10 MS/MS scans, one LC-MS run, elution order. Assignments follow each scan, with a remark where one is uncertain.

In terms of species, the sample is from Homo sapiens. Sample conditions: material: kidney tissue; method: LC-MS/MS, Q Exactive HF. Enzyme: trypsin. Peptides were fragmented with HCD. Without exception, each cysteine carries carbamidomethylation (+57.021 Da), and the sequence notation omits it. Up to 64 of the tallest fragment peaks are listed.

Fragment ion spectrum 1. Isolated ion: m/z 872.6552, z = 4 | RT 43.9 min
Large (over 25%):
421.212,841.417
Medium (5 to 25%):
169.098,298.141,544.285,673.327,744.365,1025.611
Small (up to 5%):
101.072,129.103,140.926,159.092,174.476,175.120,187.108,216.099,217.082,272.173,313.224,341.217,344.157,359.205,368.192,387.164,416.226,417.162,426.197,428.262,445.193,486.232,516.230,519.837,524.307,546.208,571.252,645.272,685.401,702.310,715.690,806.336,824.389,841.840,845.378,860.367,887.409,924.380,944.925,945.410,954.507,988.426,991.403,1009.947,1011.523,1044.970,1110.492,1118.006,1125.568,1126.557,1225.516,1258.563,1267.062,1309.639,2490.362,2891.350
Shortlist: {"VSEEAESQQQWDTSKGEQVSQNGLPAEQGSPR with an M+1 precursor": "85%", "none of these": "15%"}
Ions assigned: 175.120 is y1 | 272.173 is y2 | 359.205 is y3 | 416.226 is y4 | 544.285 is y5 | 673.327 is y6 | 744.365 is y7 | 841.417 is y8 | 421.212 is y8++ | 954.507 is y9 | 1011.523 is y10 | 1125.568 is y11 | 187.108 is b2 | 445.193 is b4 | 516.230 is b5 | 645.272 is b6 | 860.367 is b8 | 988.426 is b9 | 1267.062 is b23++ | 824.389 is y8-NH3 | 169.098 is b2-H2O | 298.141 is b3-H2O | 216.099 is int SQ | 217.082 is int SE | 344.157 is int SQQ | 387.164 is int SQNG | 417.162 is int SEEA | 426.197 is int PAEQ | 101.072 is Imm-Q | 159.092 is Imm-W

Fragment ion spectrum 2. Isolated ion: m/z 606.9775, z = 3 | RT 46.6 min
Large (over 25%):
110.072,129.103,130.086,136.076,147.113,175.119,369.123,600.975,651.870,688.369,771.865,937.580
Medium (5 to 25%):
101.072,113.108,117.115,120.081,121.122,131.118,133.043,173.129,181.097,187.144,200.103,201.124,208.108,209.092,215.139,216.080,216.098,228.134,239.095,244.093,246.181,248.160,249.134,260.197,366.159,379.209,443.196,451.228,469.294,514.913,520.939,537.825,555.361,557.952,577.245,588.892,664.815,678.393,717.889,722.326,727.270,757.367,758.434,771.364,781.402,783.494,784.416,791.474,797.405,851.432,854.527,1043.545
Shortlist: {"QPCMPMHPDRPLVIK": "90%"}
Ions assigned: 147.113 is y1 | 260.197 is y2 | 937.580 is y8 | 469.294 is y8++ | 537.825 is y9++ | 651.870 is y11++ | 797.405 is y13++ | 129.103 is y1-H2O | 130.086 is y1-NH3 | 208.108 is b2-H2O | 209.092 is b2-NH3 | 369.123 is b3-NH3 | 727.270 is b6-H2O | 771.364 is b13-H2O++ | 101.072 is a1 | 600.975 is p-H2O+++ | 366.159 is int PMH | 678.393 is int PDRPLV | 110.072 is Imm-H | 133.043 is Imm-C(cam) | 771.865 is b13-H2O++ isotope

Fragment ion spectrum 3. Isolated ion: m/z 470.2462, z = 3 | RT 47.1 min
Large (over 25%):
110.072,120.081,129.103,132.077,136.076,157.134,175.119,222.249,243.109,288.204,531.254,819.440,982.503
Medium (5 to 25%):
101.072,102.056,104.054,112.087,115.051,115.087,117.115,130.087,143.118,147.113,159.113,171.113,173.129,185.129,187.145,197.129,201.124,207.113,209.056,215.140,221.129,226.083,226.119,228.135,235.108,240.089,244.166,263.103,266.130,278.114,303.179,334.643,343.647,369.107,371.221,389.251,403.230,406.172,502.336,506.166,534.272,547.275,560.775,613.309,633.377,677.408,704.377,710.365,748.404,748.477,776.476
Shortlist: {"AINQYADMLNKK": "99%"}
Ions assigned: 147.113 is y1 | 389.251 is y3 | 502.336 is y4 | 633.377 is y5 | 748.404 is y6 | 819.440 is y7 | 982.503 is y8 | 185.129 is b2 | 129.103 is y1-H2O | 130.087 is y1-NH3 | 547.275 is y9-NH3++ | 157.134 is a2 | 406.172 is int NQY | 101.072 is Imm-Q | 104.054 is Imm-M | 136.076 is Imm-Y

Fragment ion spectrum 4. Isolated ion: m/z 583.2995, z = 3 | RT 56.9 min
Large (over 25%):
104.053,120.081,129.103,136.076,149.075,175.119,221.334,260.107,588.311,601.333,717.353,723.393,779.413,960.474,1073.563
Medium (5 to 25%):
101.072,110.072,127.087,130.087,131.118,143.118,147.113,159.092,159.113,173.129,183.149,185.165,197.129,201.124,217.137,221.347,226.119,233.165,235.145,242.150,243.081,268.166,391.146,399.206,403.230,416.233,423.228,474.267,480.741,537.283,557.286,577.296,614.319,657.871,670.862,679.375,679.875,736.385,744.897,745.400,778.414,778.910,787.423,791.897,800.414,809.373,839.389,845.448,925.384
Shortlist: {"[Carbamyl]-MQMLKLDKENALDR": "50%", "[Carbamyl]-MQMLKLDKENAIDR": "50%"}
I/L variants: identical fragment masses.
Ions assigned, taking the likeliest candidate: 175.119 is y1 | 403.230 is y3 | 474.267 is y4 | 588.311 is y5 | 717.353 is y6 | 845.448 is y7 | 423.228 is y7++ | 960.474 is y8 | 480.741 is y8++ | 1073.563 is y9 | 537.283 is y9++ | 601.333 is y10++ | 657.871 is y11++ | 723.393 is y12++ | 787.423 is y13++ | 778.414 is y13-H2O++ | 778.910 is y13-NH3++ | 577.296 is p-H2O+++ | 101.072 is Imm-Q | 104.053 is Imm-M | 779.413 is y13-NH3++ isotope

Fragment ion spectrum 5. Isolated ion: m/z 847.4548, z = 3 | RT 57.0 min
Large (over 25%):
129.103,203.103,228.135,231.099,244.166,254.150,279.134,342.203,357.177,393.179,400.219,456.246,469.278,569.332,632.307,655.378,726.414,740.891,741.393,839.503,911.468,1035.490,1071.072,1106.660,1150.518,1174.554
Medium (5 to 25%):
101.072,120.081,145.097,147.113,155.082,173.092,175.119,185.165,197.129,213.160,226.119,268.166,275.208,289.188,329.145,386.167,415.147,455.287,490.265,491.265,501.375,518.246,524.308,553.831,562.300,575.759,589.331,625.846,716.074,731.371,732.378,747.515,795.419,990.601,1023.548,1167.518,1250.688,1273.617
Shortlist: {"ATVQPPPQAAGSSNQPGLLASVPQPK": "90%"}
Ions assigned: 147.113 is y1 | 244.166 is y2 | 469.278 is y4 | 655.378 is y6 | 726.414 is y7 | 839.503 is y8 | 1106.660 is y11 | 553.831 is y11++ | 1071.072 is y22++ | 173.092 is b2 | 400.219 is b4 | 129.103 is y1-H2O | 155.082 is b2-H2O | 254.150 is b3-H2O | 145.097 is a2 | 268.166 is int PGL | 491.265 is int PPPQA | 562.300 is int PPPQAA | 101.072 is Imm-Q

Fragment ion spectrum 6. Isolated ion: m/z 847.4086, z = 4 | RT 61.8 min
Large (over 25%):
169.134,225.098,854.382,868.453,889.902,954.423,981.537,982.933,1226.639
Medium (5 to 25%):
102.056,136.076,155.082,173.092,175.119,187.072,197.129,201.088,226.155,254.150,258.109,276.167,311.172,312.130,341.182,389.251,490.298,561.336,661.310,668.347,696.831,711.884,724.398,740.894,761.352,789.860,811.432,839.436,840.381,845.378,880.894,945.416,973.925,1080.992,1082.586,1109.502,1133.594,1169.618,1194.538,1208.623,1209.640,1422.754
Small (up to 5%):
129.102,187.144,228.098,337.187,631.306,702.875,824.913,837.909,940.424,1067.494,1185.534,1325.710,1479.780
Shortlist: {"SHSLSRPGPTEGDAEGEAEGPVGSTLGSYATLTR": "99%"}
Ions assigned: 175.119 is y1 | 276.167 is y2 | 389.251 is y3 | 490.298 is y4 | 561.336 is y5 | 724.398 is y6 | 811.432 is y7 | 868.453 is y8 | 981.537 is y9 | 1082.586 is y10 | 1169.618 is y11 | 1226.639 is y12 | 1325.710 is y13 | 1422.754 is y14 | 711.884 is y14++ | 1479.780 is y15 | 225.098 is b2 | 312.130 is b3 | 668.347 is b6 | 661.310 is b13++ | 696.831 is b14++ | 761.352 is b15++ | 789.860 is b16++ | 854.382 is b17++ | 889.902 is b18++ | 954.423 is b19++ | 982.933 is b20++ | 1080.992 is b22++ | 1109.502 is b23++ | 1208.623 is y12-H2O | 702.875 is y14-H2O++ | 845.378 is b17-H2O++ | 880.894 is b18-H2O++ | 945.416 is b19-H2O++ | 973.925 is b20-H2O++ | 1194.538 is b25-H2O++ | 155.082 is int PG | 169.134 is int PV-CO | 173.092 is int AT | 187.072 is int EG | 197.129 is int PV | 201.088 is int AE | 254.150 is int GPV | 258.109 is int AEG | 311.172 is int GPVG | 341.182 is int PVGS | 102.056 is Imm-E | 136.076 is Imm-Y

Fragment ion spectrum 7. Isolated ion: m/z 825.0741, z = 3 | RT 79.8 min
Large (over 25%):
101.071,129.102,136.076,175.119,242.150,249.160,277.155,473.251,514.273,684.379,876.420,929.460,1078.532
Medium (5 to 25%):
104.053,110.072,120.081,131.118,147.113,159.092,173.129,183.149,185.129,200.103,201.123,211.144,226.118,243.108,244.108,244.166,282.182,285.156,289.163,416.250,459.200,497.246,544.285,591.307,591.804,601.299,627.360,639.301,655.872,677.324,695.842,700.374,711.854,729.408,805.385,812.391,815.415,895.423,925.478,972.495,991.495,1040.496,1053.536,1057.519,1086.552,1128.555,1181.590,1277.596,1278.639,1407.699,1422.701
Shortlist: {"FPAVGEPNIQQYAQNMGLPQNR with an M+1 precursor": "90%"}
Ions assigned: 175.119 is y1 | 289.163 is y2 | 514.273 is y4 | 627.360 is y5 | 684.379 is y6 | 815.415 is y7 | 929.460 is y8 | 1057.519 is y9 | 1128.555 is y10 | 601.299 is b6 | 812.391 is b8 | 925.478 is b9 | 1053.536 is b10 | 1181.590 is b11 | 497.246 is y4-NH3 | 1040.496 is y9-NH3 | 183.149 is int LP-CO | 200.103 is int AQ | 211.144 is int LP | 226.118 is int PQ | 242.150 is int IQ | 243.108 is int QN | 101.071 is Imm-Q | 104.053 is Imm-M | 120.081 is Imm-F | 136.076 is Imm-Y

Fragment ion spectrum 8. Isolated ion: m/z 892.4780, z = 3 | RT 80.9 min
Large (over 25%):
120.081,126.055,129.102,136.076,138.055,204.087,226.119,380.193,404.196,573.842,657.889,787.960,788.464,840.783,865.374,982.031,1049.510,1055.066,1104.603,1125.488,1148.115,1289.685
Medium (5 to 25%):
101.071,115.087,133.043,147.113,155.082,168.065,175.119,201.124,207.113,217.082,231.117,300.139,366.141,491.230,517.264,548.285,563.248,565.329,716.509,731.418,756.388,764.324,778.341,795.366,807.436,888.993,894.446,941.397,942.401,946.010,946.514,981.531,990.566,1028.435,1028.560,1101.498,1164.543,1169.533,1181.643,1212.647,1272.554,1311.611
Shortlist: {"PGPQSVFANSDLFPAPPQIPSRPVR with an M+1 precursor": "90%"}
Ions assigned: 175.119 is y1 | 573.842 is y10++ | 657.889 is y12++ | 731.418 is y13++ | 787.960 is y14++ | 888.993 is y16++ | 946.010 is y17++ | 981.531 is y18++ | 1055.066 is y19++ | 1104.603 is y20++ | 1148.115 is y21++ | 840.783 is y23+++ | 155.082 is b2 | 380.193 is b4 | 565.329 is y10-NH3++ | 548.285 is b6-H2O | 101.071 is Imm-Q | 120.081 is Imm-F | 788.464 is y14++ isotope | 946.514 is y17++ isotope | 982.031 is y18++ isotope

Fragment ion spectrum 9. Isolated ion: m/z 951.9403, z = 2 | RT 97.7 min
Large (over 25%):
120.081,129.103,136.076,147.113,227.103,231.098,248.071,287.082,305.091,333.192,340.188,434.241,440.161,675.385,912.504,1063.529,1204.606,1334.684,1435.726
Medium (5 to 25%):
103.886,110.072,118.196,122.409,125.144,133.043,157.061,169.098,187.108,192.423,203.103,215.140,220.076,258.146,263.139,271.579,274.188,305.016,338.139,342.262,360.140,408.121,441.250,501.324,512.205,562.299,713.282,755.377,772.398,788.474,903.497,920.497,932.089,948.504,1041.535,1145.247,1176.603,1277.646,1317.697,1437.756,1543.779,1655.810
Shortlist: {"CSGYTGTLDCLLQTWK": "99%"}
Ions assigned: 147.113 is y1 | 333.192 is y2 | 434.241 is y3 | 562.299 is y4 | 675.385 is y5 | 788.474 is y6 | 948.504 is y7 | 1063.529 is y8 | 1176.603 is y9 | 1277.646 is y10 | 1334.684 is y11 | 1435.726 is y12 | 1655.810 is y14 | 248.071 is b2 | 305.091 is b3 | 129.103 is y1-H2O | 287.082 is b3-H2O | 133.043 is a1 | 220.076 is a2 | 215.140 is int TL | 136.076 is Imm-Y

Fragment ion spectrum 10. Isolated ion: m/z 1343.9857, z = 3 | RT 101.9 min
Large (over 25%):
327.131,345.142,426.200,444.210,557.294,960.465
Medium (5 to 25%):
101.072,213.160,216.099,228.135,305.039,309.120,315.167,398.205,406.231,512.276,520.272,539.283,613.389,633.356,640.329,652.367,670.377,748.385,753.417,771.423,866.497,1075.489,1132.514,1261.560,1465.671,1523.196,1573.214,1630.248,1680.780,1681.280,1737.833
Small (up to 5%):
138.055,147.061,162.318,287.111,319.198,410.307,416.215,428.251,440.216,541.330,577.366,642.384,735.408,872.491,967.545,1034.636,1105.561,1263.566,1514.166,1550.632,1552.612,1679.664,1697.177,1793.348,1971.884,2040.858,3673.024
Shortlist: {"ESQVLLTLTNPVENLTHVTLFECEEGDPDDINSTAK with an M+1 precursor": "60%", "ESQVLLTLTN[Deamidated]PVENLTHVTLFECEEGDPDDINSTAK": "30%"}
The 1 Da shift has two readings: isotope or deamidation.
Ions assigned, taking the likeliest candidate: 319.198 is y3 | 406.231 is y4 | 520.272 is y5 | 633.356 is y6 | 748.385 is y7 | 960.465 is y9 | 1075.489 is y10 | 1132.514 is y11 | 1261.560 is y12 | 1550.632 is y14 | 1679.664 is y15 | 2040.858 is y18 | 1465.671 is y26++ | 1573.214 is y28++ | 1793.348 is y32++ | 345.142 is b3 | 444.210 is b4 | 557.294 is b5 | 670.377 is b6 | 771.423 is b7 | 1514.166 is y27-NH3++ | 327.131 is b3-H2O | 426.200 is b4-H2O | 539.283 is b5-H2O | 652.367 is b6-H2O | 753.417 is b7-H2O | 866.497 is b8-H2O | 967.545 is b9-H2O | 416.215 is a4 | 642.384 is a6 | 213.160 is int VL | 216.099 is int SQ | 228.135 is int QV | 315.167 is int SQV | 428.251 is int SQVL | 440.216 is int NPVE | 101.072 is Imm-Q